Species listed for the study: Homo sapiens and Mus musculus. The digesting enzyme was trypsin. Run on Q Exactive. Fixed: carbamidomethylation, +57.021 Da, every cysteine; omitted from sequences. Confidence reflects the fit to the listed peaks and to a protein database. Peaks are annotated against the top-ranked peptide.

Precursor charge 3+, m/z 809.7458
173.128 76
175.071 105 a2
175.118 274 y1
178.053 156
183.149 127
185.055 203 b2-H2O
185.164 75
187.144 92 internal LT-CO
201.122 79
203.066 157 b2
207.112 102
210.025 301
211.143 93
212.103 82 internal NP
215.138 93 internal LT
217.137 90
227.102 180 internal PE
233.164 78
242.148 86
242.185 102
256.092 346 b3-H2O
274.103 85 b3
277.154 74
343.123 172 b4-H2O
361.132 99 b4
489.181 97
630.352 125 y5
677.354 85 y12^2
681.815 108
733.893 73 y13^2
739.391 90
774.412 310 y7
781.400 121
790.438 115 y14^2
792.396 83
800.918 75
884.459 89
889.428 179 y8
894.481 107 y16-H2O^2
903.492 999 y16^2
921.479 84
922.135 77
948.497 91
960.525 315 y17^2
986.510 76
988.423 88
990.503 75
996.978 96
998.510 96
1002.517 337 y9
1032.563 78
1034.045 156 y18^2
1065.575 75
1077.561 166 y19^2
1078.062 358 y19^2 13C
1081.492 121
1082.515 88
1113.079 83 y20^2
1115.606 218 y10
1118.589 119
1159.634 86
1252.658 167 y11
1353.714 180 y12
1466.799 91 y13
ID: DSASFNPELLTHILDGSPEKTR (prob. 0.99)
PTMs: none
Chemical formula: C105H167N29O37
Precursor error: +3.2 ppm
Bonds covered: 15 of 21
From protein: Peroxisomal acyl-coenzyme A oxidase 1 (ACOX1, Q15067)
Residues whose order the peaks leave open: D1-S2, P7-E8, G16-S17, P18-T21